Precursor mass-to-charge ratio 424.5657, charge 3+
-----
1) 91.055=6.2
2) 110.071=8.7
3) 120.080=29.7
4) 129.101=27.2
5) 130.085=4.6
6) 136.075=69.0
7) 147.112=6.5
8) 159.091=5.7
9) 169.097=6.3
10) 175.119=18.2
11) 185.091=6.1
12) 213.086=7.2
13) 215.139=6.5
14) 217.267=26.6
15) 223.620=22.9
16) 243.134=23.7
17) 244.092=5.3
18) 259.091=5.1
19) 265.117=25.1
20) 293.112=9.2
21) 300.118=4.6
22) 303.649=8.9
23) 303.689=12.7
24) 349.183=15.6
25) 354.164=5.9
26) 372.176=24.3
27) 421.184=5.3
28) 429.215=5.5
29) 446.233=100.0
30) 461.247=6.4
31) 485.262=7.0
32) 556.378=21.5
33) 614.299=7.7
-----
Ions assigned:
175.119	y1
349.183	y3
446.233	y4
223.620	y4²⁺
243.134	b2
485.262	b4
614.299	b5
429.215	y4-NH3
215.139	a2
354.164	int ELE-H2O
372.176	int ELE
Plausible peptides:
  IELEEIVPSSR	0.98
Molecular formula: C55H94N14O20 | Precursor error: -1.3 ppm | Bonds covered: 6 of 10 | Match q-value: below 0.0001 | Taxon: Streptococcus mutans | Observed mass: 1270.675 Da | Stretches of unproven order: I1-E2, L3-E4, I6-V7

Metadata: The sample under study is from Streptococcus mutans serotype C. Recorded for this sample: material: cytoplasmic membrane; medium: Terleckyj defined medium; genotype: wild type. Cleavage enzyme: trypsin. Measurements were performed with Q Exactive HF as the instrument.